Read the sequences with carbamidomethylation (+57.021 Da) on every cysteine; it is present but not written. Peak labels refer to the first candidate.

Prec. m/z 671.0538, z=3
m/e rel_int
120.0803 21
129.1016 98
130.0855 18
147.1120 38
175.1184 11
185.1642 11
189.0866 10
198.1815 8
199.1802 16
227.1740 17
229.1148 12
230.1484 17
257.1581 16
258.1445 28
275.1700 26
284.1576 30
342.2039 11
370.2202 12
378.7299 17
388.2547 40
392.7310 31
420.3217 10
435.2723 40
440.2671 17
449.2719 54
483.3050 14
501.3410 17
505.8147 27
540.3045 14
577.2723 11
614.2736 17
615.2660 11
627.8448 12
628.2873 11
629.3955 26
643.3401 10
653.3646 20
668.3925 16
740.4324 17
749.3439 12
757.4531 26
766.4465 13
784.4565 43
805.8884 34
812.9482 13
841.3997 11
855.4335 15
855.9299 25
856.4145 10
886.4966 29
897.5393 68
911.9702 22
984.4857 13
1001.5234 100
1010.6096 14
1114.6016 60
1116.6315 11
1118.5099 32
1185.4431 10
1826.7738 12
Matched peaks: 147.1120 is y1, 275.1700 is y2, 388.2547 is y3, 501.3410 is y4, 629.3955 is y5, 757.4531 is y6, 886.4966 is y7, 1001.5234 is y8, 1114.6016 is y9, 230.1484 is b2, 784.4565 is b7, 392.7310 is b7++, 897.5393 is b8, 449.2719 is b8++, 1010.6096 is b9, 505.8147 is b9++, 627.8448 is b11++, 129.1016 is y1-H2O, 130.0855 is y1-NH3, 257.1581 is y2-H2O, 258.1445 is y2-NH3, 740.4324 is y6-NH3, 984.4857 is y8-NH3, 653.3646 is b6-H2O, 766.4465 is b7-H2O, 440.2671 is b8-H2O++, 199.1802 is int(LL-CO), 227.1740 is int(LL), 342.2039 is int(DLL), 540.3045 is int(PTDLL)
Best candidate: TKKPTDLLLDEQQIIQK - 99%
Elemental formula: C89H155N23O29; Theoretical neutral mass: 2010.1361 Da; Mass error: +1.7 ppm; Matched intensity: 66%; Backbone bonds with an ion: 11 of 16; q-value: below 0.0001; From protein: Condensin-2 complex subunit hcp-6 (hcp-6, Q95Y84); Protein positions: 590-606; Organism: Caenorhabditis elegans

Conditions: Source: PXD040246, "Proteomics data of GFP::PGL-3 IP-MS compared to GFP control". Origin (species): Caenorhabditis elegans. Recorded for this sample: material: embryos; treatment: heat stress (26 °C); extract: GFP-Trap immunoprecipitation. Proteins were subjected to digestion with trypsin. Fragmentation by HCD; spectra measured on Orbitrap Exploris 480.